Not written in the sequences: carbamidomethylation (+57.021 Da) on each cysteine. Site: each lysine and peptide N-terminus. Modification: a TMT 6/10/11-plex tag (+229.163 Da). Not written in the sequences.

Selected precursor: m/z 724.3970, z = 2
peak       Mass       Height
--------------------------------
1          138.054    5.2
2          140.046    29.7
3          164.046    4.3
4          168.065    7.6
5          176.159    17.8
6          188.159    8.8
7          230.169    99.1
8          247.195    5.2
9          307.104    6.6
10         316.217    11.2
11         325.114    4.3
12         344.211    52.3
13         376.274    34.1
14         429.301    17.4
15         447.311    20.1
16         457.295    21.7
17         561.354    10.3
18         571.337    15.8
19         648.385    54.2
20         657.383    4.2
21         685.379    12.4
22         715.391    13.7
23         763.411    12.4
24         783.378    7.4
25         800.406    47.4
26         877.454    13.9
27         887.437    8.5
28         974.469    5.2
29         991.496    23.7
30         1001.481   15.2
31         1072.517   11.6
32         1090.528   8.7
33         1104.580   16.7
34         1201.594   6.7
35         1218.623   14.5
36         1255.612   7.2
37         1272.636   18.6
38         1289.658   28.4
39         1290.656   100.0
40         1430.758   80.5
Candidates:
  NLNNDSNAK [0.99]
Chemical formula: C54[13C]8H104N16[15N]2O21
Mass error: -2.6 ppm
Explained intensity: 60%
Cleavages seen: 8 of 8
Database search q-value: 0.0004
Taxon: Nematostella vectensis
Stretches of unproven order: none
Identified fragments: y1 at 376.274, y2 at 447.311, y3 at 561.354, y4 at 648.385, y5 at 763.411, y6 at 877.454, y7 at 991.496, y8 at 1104.580, b1 at 344.211, b2 at 457.295, b3 at 571.337, b4 at 685.379, b5 at 800.406, b6 at 887.437, b7 at 1001.481, b8 at 1072.517, y7-NH3 at 974.469, b5-NH3 at 783.378, a1 at 316.217, a2 at 429.301, a4 at 657.383, precursor-H2O++ at 715.391, cleaved tag at 230.169

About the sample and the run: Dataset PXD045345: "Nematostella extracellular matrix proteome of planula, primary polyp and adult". The sample under study is from Nematostella vectensis. Sample details: material: decellularized mesoglea (extracellular matrix). Enzyme: trypsin. The instrument in this experiment was Q Exactive.